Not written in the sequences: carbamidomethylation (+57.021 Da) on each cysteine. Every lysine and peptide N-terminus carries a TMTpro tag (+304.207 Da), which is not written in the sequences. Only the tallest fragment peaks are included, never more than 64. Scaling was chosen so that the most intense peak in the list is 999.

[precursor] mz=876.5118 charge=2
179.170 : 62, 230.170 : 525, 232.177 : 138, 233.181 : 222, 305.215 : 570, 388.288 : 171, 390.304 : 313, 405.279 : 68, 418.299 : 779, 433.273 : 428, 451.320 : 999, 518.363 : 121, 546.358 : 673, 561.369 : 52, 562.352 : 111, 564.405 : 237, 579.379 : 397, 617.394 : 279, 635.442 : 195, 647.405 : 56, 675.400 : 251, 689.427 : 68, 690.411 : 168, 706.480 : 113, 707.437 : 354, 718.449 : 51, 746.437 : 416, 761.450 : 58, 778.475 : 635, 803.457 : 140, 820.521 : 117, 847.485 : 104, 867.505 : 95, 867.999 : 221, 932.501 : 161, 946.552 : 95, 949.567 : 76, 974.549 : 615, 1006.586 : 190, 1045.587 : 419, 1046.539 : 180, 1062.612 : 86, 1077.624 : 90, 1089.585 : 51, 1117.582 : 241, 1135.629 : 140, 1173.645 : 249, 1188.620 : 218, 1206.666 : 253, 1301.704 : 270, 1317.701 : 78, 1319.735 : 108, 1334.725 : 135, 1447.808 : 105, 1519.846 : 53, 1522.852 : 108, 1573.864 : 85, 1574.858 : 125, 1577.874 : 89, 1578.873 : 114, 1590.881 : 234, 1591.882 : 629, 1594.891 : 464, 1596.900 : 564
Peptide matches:
* QLEQENAALK | very high
PTMs: only the fixed ones
Elemental formula: C64[13C]14H132N16[15N]4O24
Bonds covered: 9 of 9
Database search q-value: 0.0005
Source protein: Golgin subfamily A member 1 (GOLGA1, Q92805)
Precursor neutral mass: 1751.009 Da
Residues the ladder does not order: none
Ion assignments: 305.22 tag ion, 405.28 a1, 433.27 b1, 451.32 y1, 518.36 a2, 546.36 b2, 564.41 y2, 635.44 y3, 647.41 a3, 675.40 b3, 706.48 y4, 803.46 b4, 820.52 y5, 867.51 p-H2O++, 868.00 p-NH3++, 932.50 b5, 949.57 y6, 1046.54 b6, 1077.62 y7, 1089.59 a7, 1117.58 b7, 1188.62 b8, 1206.67 y8, 1301.70 b9

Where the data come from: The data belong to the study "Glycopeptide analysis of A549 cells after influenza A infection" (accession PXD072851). Conditions of this sample: organism: Homo sapiens; influenza A virus; strain: A549; material: cells; fraction: F14. Proteins were digested with trypsin. Precursors were fragmented using HCD.